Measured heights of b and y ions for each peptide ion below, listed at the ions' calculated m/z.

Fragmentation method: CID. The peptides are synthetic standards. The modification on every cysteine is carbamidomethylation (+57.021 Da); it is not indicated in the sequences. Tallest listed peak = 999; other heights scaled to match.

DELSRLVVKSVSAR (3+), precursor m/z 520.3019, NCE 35
167.098 1 y3^2+
175.119 119 y1
216.632 5 y4^2+
245.077 171 b2
246.156 52 y2
260.148 10 y5^2+
301.151 18 b5^2+
324.195 216 y6^2+
333.188 247 y3
357.693 58 b6^2+
358.161 54 b3
373.730 144 y7^2+
407.227 93 b7^2+
423.264 22 y8^2+
432.257 377 y4
445.193 26 b4
456.761 48 b8^2+
479.806 30 y9^2+
519.289 5 y5
557.856 34 y10^2+
564.325 173 b10^2+
601.294 385 b5
601.372 385 y11^2+
613.859 30 b11^2+
647.383 539 y6
657.375 21 b12^2+
657.914 999 y12^2+
692.893 16 b13^2+
714.378 220 b6
722.436 22 y13^2+
746.452 234 y7
813.446 559 b7
845.520 14 y8
912.515 840 b8
958.604 4 y9
1040.610 60 b9
1127.642 1 b10

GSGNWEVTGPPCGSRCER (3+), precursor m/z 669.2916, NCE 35
202.082 1 b3
304.162 4 y2
310.650 7 y4^2+
316.125 29 b4
354.166 5 y5^2+
382.677 14 y6^2+
464.192 8 y3
502.204 82 b5
511.219 15 y8^2+
559.745 457 y9^2+
588.256 660 y10^2+
620.293 35 y4
631.247 48 b6
638.780 999 y11^2+
688.314 644 y12^2+
707.325 5 y5
730.315 77 b7
752.835 872 y13^2+
764.347 10 y6
771.841 13 b15^2+
831.363 65 b8
845.875 362 y14^2+
888.385 57 b9
902.896 35 y15^2+
916.378 32 b17^2+
924.377 6 y7
931.407 109 y16^2+
985.437 4 b10
1021.430 1 y8
1082.490 3 b11
1242.521 1 b12
1375.620 1 y12

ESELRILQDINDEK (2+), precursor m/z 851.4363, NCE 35
276.155 200 y2
346.124 5 b3
391.182 94 y3
421.243 3 b7^2+
431.201 5 y7^2+
459.209 8 b4
485.272 6 b8^2+
505.225 173 y4
542.785 21 b9^2+
544.285 1 y9^2+
599.327 8 b10^2+
615.310 87 b5
618.309 655 y5
622.336 15 y10^2+
656.349 8 b11^2+
678.878 443 y11^2+
713.862 26 b12^2+
728.394 88 b6
733.336 218 y6
743.399 51 y12^2+
778.384 55 b13^2+
786.915 398 y13^2+
841.478 194 b7
861.395 47 y7
969.536 353 b8
974.479 135 y8
1084.563 999 b9
1087.563 100 y9
1197.647 346 b10
1243.664 25 y10
1311.690 155 b11
1356.748 10 y11
1426.717 822 b12
1485.791 2 y12
1555.760 232 b13
1572.823 6 y13

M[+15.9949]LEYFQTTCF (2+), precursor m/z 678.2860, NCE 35
261.127 67 b2
326.117 507 y2
390.169 159 b3
427.165 300 y3
528.212 851 y4
553.233 259 b4
656.271 578 y5
700.301 490 b5
803.339 295 y6
828.360 999 b6
929.407 376 b7
966.403 246 y7
1030.455 487 b8
1095.445 16 y8
1190.486 220 b9
1208.529 3 y9

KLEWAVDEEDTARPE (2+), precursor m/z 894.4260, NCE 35
371.229 117 b3
401.214 142 y3
409.188 14 y7^2+
472.251 154 y4
486.245 65 b8^2+
531.223 8 y9^2+
557.308 207 b4
573.299 981 y5
608.280 12 b10^2+
616.276 29 y11^2+
628.345 284 b5
688.326 338 y6
694.322 17 b12^2+
709.315 91 y12^2+
727.414 999 b6
772.373 951 b13^2+
817.369 447 y7
820.899 955 b14^2+
830.378 186 y14^2+
842.441 777 b7

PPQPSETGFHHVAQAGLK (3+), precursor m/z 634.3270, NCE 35
195.113 12 b2
260.197 28 y2
294.179 7 y6^2+
317.218 27 y3
323.171 92 b3
388.255 59 y4
412.243 363 y8^2+
420.224 17 b4
480.772 114 y9^2+
507.256 32 b5
516.314 40 y5
539.751 245 b10^2+
554.307 30 y10^2+
582.817 94 y11^2+
587.351 431 y6
608.281 350 b11^2+
636.299 1 b6
657.815 225 b12^2+
686.420 434 y7
693.333 75 b13^2+
697.862 14 y13^2+
737.346 12 b7
741.378 49 y14^2+
757.363 68 b14^2+
789.905 999 y15^2+
792.881 90 b15^2+
794.368 39 b8
821.392 207 b16^2+
823.478 390 y8
853.934 45 y16^2+
877.934 265 b17^2+
902.460 195 y17^2+
941.436 165 b9
960.537 36 y9
1078.495 267 b10
1164.627 10 y11
1215.554 5 b11
1265.675 3 y12
1314.623 3 b12
1385.660 2 b13
1481.750 1 y14
1578.802 6 y15

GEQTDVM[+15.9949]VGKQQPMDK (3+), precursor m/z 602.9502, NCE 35
187.071 74 b2
197.094 1 y3^2+
245.620 3 y4^2+
262.140 4 y2
309.649 3 y5^2+
315.130 52 b3
373.679 8 y6^2+
393.180 3 y3
416.178 35 b4
437.726 9 y7^2+
466.237 23 y8^2+
490.233 53 y4
515.771 26 y9^2+
531.205 51 b5
531.250 51 b10^2+
589.289 41 y10^2+
618.292 12 y5
630.273 20 b6
638.823 155 y11^2+
659.309 38 b12^2+
696.336 220 y12^2+
746.860 755 y13^2+
773.355 6 b14^2+
777.308 8 b7
810.890 999 y14^2+
830.869 10 b15^2+
874.445 2 y7
875.411 4 y15^2+
876.377 7 b8
931.467 6 y8
933.398 5 b9
1030.535 2 y9
1061.493 1 b10
1177.570 1 y10
1189.552 1 b11

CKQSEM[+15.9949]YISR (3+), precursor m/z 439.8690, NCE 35
131.579 3 y2^2+
145.070 4 b2^2+
175.119 111 y1
188.121 10 y3^2+
209.099 15 b3^2+
252.615 13 b4^2+
262.151 389 y2
269.653 98 y4^2+
289.133 61 b2
317.137 182 b5^2+
343.171 569 y5^2+
375.235 605 y3
407.692 304 y6^2+
417.191 252 b3
472.186 228 b7^2+
504.223 79 b4
515.237 204 y8^2+
528.728 109 b8^2+
538.298 999 y4
572.244 101 b9^2+
633.266 226 b5
685.334 281 y5
780.302 83 b6
814.376 3 y6
901.408 4 y7
943.365 26 b7

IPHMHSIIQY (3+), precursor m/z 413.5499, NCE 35
182.081 363 y1
211.144 5 b2
240.125 1 b4^2+
308.655 3 b5^2+
310.140 8 y2
348.203 3 b3
352.171 6 b6^2+
408.713 1 b7^2+
423.224 1 y3
465.255 219 b8^2+
479.243 1 b4
514.753 999 y8^2+
529.284 661 b9^2+
536.308 1 y4
563.279 4 y9^2+
616.302 2 b5
703.334 2 b6
816.419 8 b7
929.503 2 b8

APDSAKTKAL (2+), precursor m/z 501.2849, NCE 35
169.097 52 b2
203.139 111 y2
284.124 89 b3
316.211 26 y6^2+
331.234 25 y3
359.727 79 y7^2+
371.156 96 b4
400.219 233 b8^2+
417.240 365 y8^2+
432.282 42 y4
435.738 596 b9^2+
442.193 117 b5
465.766 999 y9^2+
560.377 152 y5
570.288 69 b6
631.414 118 y6
671.336 61 b7
718.446 237 y7
799.431 116 b8
833.473 134 y8
870.468 7 b9
930.525 21 y9

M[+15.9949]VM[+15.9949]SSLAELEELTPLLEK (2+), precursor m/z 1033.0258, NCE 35
389.239 107 y3
394.146 47 b3
481.179 24 b4
502.324 24 y4
536.300 12 y9^2+
568.211 20 b5
599.376 999 y5
657.364 11 y11^2+
681.295 57 b6
700.424 779 y6
749.424 4 y13^2+
752.332 88 b7
813.508 209 y7
836.456 3 y15^2+
881.374 149 b8
909.974 50 y16^2+
942.551 343 y8
959.508 15 y17^2+
994.458 212 b9
1071.593 437 y9
1123.501 158 b10
1184.677 369 y10
1252.544 133 b11
1313.720 330 y11
1365.628 401 b12
1384.757 401 y12
1466.675 449 b13
1497.841 106 y13
1563.728 5 b14
1584.873 43 y14
1671.905 64 y15
1676.812 44 b15
1789.896 44 b16
1818.941 17 y16
1918.009 1 y17
1918.939 19 b17

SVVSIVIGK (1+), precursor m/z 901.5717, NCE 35
286.176 93 b3
317.218 373 y3
373.208 131 b4
416.287 702 y4
486.292 529 b5
529.371 191 y5
585.361 999 b6
616.403 509 y6
698.445 256 b7
715.471 359 y7
755.466 390 b8
814.540 31 y8